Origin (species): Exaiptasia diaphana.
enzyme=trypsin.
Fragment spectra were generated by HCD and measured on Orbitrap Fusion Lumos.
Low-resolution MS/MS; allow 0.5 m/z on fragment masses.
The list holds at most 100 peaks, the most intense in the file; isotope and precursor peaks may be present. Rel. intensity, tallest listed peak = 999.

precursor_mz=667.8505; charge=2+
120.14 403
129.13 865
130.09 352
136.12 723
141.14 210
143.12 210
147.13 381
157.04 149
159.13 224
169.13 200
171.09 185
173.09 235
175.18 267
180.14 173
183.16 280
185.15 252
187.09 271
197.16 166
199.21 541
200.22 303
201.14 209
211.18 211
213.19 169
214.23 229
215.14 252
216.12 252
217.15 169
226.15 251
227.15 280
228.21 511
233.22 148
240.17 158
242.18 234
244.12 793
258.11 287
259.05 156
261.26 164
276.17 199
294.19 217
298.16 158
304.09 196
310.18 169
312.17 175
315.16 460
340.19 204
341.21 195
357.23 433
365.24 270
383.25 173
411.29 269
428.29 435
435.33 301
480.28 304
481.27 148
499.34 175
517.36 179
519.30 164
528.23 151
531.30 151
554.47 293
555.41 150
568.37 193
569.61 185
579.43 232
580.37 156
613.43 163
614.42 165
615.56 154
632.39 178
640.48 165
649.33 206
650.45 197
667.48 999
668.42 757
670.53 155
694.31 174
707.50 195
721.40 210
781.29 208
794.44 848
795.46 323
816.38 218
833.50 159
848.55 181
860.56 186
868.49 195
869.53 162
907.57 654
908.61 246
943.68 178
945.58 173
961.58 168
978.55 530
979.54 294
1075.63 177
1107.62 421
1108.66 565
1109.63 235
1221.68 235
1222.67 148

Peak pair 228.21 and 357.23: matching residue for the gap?
The separation is 129.02, consistent with glutamate (E) at residue mass 129.04.

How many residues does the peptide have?
Residue count: 12.

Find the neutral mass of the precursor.
Neutral mass = 2 × (m/z − 1.00728) = 1333.686 Da.

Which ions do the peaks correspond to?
[(147.13, "y1 +K"), (294.19, "y2 +F"), (365.24, "y3 +A"), (480.28, "y4 +D"), (579.43, "y5 +V"), (707.50, "y6 +Q"), (794.44, "y7 +S"), (907.57, "y8 +L"), (978.55, "y9 +A"), (1107.62, "y10 +E"), (554.47, "y10++"), (1221.68, "y11 +N"), (228.21, "b2 +IN"), (357.23, "b3 +E"), (428.29, "b4 +A"), (129.13, "y1-H2O"), (961.58, "y9-NH3"), (211.18, "b2-NH3"), (340.19, "b3-NH3"), (411.29, "b4-NH3"), (120.14, "imm(F)"), (795.46, "y7 M+1"), (908.61, "y8 M+1"), (979.54, "y9 M+1"), (1222.67, "y11 M+1")]

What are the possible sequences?
INEALSQVDAFK (99%)

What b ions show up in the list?
b2, b3 and b4.

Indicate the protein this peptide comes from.
Maleylacetoacetate isomerase (A0A913X0F4), residues 189 to 200.

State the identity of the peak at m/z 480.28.
You are looking at y4 at m/z 480.28, which corresponds to the last 4 residues (DAFK), charge 1+.

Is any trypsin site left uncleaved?
No missed sites.